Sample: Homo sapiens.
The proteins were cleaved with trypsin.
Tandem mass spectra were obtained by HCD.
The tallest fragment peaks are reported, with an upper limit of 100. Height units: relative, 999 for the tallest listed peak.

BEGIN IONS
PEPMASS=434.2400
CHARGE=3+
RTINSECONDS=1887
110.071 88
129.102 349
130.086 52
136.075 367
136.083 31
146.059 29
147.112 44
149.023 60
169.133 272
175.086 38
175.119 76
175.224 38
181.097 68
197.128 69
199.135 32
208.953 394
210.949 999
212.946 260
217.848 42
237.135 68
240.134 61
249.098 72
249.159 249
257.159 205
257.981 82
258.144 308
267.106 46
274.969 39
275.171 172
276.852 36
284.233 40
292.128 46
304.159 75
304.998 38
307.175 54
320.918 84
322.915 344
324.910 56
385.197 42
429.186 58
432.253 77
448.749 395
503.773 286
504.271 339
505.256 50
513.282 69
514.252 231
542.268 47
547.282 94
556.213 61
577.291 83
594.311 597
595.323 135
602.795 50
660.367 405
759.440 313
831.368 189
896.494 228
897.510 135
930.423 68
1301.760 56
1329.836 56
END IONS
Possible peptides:
1. IYQHVIN[Deamidated]KER (confidence 90%)
Modifications: deamidation on N7 | Chemical formula: C58H93N17O17 | Matched intensity: 39% | Cleavages seen: 8 of 9 | Species: Homo sapiens
Peaks accounted for:
- imm(H), 110.071
- imm(Y), 136.075
- y1+, 175.119
- a2+, 249.159
- y2+, 304.159
- internal YQH, 429.186
- y3+, 432.253
- y7++, 448.749
- y8-H2O++, 503.773
- y8-NH3++, 504.271
- b4+, 542.268
- y4+, 547.282
- y9++, 594.311
- y5+, 660.367
- y6+, 759.440
- y7+, 896.494